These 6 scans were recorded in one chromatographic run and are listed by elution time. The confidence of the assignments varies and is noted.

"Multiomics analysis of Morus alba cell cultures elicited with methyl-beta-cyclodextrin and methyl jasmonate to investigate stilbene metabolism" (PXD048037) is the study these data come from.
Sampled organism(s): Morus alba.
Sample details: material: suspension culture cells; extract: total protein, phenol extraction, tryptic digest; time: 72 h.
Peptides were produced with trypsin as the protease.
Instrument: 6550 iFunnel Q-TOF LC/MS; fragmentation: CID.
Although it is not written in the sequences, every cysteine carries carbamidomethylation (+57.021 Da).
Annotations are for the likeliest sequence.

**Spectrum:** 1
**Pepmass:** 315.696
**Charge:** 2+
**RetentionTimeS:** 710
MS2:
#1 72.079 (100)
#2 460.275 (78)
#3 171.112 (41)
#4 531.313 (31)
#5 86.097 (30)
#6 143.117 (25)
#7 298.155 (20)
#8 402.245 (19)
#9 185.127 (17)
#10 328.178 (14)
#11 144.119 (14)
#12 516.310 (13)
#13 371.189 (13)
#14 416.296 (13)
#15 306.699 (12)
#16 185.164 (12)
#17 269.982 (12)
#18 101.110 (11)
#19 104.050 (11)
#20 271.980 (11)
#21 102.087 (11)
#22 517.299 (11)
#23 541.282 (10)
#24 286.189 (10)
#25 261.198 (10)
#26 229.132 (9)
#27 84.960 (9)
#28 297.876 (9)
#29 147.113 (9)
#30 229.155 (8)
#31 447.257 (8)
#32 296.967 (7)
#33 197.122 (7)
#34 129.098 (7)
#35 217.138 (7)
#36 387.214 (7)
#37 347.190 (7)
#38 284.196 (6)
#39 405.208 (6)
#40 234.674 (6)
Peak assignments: no assignments
Peptide: no peptide assigned

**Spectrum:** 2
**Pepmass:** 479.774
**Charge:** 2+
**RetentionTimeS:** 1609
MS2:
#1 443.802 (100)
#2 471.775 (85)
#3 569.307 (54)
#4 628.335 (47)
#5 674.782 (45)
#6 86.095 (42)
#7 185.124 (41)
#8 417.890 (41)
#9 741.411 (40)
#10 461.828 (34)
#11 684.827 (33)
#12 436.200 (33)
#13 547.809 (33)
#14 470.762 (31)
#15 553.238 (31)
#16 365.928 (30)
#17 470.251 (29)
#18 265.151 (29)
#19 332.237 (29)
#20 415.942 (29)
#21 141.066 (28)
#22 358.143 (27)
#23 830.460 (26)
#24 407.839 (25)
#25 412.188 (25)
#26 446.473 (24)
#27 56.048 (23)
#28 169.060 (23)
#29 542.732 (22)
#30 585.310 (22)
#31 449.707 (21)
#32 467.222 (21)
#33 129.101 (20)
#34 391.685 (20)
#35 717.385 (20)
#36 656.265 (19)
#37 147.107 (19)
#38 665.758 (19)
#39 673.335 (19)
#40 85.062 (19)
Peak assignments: no assignments
Peptide: unknown

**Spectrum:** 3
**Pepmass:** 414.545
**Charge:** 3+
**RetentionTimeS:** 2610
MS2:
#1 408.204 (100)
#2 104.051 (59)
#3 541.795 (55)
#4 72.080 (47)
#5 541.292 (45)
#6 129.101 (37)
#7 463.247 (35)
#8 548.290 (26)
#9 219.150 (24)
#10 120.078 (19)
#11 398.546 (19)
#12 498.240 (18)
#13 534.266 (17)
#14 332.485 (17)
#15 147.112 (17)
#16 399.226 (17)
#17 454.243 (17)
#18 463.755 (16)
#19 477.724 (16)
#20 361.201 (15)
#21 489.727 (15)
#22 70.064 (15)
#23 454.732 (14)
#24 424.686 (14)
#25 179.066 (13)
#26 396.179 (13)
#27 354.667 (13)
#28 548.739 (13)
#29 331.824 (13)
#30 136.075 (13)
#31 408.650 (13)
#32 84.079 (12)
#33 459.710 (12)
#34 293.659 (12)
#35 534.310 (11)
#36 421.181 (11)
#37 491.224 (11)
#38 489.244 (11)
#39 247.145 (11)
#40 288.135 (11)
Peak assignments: no assignments
Peptide: unidentified

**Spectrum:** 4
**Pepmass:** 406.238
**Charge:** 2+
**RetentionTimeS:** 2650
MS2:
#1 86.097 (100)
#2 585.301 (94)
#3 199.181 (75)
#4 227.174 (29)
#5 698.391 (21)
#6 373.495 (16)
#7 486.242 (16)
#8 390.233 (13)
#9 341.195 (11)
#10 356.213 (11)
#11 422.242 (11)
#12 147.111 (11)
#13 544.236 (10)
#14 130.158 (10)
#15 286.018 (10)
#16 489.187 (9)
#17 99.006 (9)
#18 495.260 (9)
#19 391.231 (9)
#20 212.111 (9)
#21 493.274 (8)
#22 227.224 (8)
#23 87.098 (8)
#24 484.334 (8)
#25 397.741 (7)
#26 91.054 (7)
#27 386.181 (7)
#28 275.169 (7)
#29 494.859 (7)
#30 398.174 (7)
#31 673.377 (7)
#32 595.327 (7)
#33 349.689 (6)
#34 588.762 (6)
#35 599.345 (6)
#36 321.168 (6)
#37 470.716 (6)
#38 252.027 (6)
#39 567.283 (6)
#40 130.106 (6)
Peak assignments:
mz,ion
147.111,y1 +K
275.169,y3 +AG
422.242,y4 +F
585.301,y5 +Y
698.391,y6 +I
349.689,y6^2+
227.174,b2 +LI
390.233,b3 +Y
199.181,a2
495.260,int(IYFA)
86.097,imm L/I
Peptide: LIYFAGK, medium, 65%; else another sequence or form, very low, 35%

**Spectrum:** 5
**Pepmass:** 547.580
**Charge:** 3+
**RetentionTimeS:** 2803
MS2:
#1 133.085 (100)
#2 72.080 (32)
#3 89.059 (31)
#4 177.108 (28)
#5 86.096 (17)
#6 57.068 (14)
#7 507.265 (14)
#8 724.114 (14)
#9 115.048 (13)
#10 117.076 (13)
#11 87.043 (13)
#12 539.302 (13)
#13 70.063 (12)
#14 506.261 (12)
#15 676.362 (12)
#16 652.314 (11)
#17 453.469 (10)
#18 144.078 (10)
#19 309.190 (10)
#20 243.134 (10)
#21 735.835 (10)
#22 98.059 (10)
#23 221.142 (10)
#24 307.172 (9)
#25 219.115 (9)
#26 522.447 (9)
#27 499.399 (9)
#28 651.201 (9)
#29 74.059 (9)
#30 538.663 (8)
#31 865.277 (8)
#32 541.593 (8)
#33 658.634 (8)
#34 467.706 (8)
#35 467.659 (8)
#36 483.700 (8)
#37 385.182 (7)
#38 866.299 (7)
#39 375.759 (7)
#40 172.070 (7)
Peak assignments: no assignments
Peptide: no confident match

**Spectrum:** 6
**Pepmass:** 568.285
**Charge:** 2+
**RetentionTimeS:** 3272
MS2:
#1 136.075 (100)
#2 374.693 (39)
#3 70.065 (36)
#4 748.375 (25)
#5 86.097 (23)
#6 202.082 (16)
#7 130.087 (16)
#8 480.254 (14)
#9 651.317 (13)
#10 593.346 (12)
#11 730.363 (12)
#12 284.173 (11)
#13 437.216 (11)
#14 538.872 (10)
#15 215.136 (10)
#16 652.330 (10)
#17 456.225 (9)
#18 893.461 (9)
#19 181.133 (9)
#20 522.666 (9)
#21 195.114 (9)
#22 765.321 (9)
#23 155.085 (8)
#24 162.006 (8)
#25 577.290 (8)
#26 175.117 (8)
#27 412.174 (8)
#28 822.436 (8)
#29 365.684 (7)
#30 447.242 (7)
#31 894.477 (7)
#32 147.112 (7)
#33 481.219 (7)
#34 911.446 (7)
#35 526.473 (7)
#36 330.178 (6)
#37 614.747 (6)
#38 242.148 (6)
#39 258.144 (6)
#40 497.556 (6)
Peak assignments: no assignments
Peptide: unidentified